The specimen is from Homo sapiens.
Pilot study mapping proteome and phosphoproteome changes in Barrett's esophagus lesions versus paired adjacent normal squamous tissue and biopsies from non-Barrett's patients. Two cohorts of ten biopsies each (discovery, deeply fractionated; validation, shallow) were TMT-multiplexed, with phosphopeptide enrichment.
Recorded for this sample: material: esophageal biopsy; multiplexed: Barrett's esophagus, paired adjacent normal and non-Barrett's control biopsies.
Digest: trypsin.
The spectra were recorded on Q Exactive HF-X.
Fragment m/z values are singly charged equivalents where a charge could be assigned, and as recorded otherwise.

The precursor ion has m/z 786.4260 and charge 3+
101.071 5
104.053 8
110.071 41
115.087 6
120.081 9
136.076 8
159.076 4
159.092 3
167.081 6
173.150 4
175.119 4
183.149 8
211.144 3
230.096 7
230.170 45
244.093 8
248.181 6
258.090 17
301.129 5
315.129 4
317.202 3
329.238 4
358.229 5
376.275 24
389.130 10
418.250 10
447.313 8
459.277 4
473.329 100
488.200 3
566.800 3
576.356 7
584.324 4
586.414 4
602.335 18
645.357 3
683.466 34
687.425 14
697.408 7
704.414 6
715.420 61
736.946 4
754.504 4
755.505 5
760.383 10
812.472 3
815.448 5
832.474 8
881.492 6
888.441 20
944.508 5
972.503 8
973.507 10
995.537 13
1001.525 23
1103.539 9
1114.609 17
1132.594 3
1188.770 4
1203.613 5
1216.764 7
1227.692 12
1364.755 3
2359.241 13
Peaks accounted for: 376.28 -> y1 +K[+229.1629]; 473.33 -> y2 +P; 586.41 -> y3 +L; 683.47 -> y4 +P; 754.50 -> y5 +A; 317.20 -> b1 +[+229.1629]-S; 418.25 -> b2 +T; 602.34 -> b4 +PS; 715.42 -> b5 +L; 812.47 -> b6 +P; 972.50 -> b7 +C[+57.0215]; 1103.54 -> b8 +M; 584.32 -> b4-18; 697.41 -> b5-18; 687.43 -> a5; 944.51 -> a7; 159.08 -> SA internal; 183.15 -> LP-28 internal; 211.14 -> LP internal; 230.10 -> PC[+57.0215]-28 internal; 244.09 -> QD internal; 258.09 -> PC[+57.0215] internal; 315.13 -> AQD internal; 389.13 -> PC[+57.0215]M internal; 488.20 -> PC[+57.0215]MV internal; 101.07 -> Q immonium; 104.05 -> M immonium; 230.17 -> cleaved tag; 973.51 -> b7 isotope
Leading candidate: [+229.1629]-STPSLPC[+57.0215]MVSAQDAPLPK[+229.1629]
Confidence in the match: 0.99
Modified residues: a TMT 6/10/11-plex tag on the N-terminus, carbamidomethylation on C7 and a TMT 6/10/11-plex tag on K18; Intensity explained: 60%; Cleavages seen: 12 of 17; Protein match: A-kinase anchor protein 13 (AKAP13, Q12802); Position in protein: 1226-1243; Precursor neutral mass: 2356.256 Da; Residues whose order the peaks leave open: P3-S4, V9-D13